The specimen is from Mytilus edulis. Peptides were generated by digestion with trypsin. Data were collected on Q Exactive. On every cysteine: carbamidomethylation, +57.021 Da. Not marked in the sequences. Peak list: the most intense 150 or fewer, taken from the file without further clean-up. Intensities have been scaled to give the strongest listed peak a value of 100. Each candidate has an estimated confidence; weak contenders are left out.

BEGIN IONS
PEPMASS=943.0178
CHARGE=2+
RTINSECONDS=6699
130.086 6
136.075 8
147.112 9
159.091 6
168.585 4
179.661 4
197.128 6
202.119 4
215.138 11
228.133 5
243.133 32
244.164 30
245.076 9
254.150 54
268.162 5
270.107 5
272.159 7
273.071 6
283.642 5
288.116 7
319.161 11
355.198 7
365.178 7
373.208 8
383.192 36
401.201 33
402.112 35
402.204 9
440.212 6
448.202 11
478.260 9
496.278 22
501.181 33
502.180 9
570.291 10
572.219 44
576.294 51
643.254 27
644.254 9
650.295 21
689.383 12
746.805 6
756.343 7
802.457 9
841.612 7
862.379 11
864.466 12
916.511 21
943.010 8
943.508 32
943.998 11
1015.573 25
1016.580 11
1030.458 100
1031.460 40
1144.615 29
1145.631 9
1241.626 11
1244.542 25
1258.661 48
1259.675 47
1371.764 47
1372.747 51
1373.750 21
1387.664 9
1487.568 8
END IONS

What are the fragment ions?
130.086 y1-NH3 | 147.112 y1 | 197.128 int. TI-H2O | 215.138 int. TI | 228.133 int. LN | 243.133 int. IE | 244.164 a3 | 254.150 b3-H2O | 272.159 b3 | 319.161 y3 | 373.208 a4 | 383.192 b4-H2O | 401.201 b4 | 402.204 b4 isotope | 448.202 y4 | 496.278 b5-H2O | 576.294 y5 | 689.383 y6 | 802.457 y7 | 916.511 y8 | 943.010 prec 2+ | 1015.573 y9 | 1016.580 y9 isotope | 1144.615 y10 | 1241.626 y11-NH3 | 1258.661 y11 | 1259.675 y11 isotope | 1371.764 y12

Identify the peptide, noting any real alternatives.
1. GTIEILNEVNLIKEGDK (confidence 99%)

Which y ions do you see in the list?
y1, y3, y4, y5, y6, y7, y8, y9, y10, y11 and y12.